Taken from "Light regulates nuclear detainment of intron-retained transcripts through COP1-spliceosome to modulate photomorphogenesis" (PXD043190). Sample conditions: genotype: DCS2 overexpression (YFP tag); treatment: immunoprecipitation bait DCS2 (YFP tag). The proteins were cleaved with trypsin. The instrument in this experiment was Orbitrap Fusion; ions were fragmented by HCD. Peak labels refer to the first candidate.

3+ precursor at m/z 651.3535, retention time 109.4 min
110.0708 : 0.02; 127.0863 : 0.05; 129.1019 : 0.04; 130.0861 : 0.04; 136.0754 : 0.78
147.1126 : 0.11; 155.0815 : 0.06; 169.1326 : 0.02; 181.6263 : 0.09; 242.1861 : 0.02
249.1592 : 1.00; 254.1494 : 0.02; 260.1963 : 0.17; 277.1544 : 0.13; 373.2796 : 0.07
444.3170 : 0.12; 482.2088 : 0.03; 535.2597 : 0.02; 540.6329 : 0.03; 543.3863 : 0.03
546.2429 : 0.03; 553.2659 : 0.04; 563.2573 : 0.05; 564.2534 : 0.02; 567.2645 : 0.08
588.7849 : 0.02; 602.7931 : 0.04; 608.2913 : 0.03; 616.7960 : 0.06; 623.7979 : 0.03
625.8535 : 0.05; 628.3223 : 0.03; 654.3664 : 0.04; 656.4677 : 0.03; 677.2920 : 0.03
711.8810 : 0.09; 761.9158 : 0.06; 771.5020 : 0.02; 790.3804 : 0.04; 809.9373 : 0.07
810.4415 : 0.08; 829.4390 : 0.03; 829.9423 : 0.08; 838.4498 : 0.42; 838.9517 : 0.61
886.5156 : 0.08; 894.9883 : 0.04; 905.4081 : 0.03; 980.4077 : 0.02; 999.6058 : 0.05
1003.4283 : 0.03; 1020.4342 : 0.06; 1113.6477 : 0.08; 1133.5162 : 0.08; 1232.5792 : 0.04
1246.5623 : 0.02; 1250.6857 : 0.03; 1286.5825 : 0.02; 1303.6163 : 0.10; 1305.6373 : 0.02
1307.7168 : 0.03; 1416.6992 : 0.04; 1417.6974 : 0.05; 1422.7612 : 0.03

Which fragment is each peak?
y1 147.11
y2 260.20
y3 373.28
y4 444.32
y5 543.39
y6 656.47
y7 771.50
y8 886.52
y9 999.61
y10 1113.65
y11 1250.69
y11^2 625.85
y12 1307.72
y12^2 654.37
y13 1422.76
y13^2 711.88
y15^2 809.94
y16^2 838.45
y17^2 894.99
b2 277.15
b15^2 790.38
y1-H2O 129.10
y1-NH3 130.09
y2-H2O 242.19
y16-H2O^2 829.44
y16-NH3^2 829.94
a2 249.16
internal-GP-CO 127.09
internal-GP 155.08
internal-GPV 254.15
imm. H 110.07
imm. Y 136.08
y15^2 13C 810.44
y16^2 13C 838.95

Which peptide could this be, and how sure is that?
YIGPVDGHNIDDLVAILK
Estimated confidence: 0.99

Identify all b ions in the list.
b2 and b15.

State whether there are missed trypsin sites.
Count: 0.

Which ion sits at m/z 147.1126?
The m/z 147.1126 peak is y1, meaning the last residue (K), charge 1+.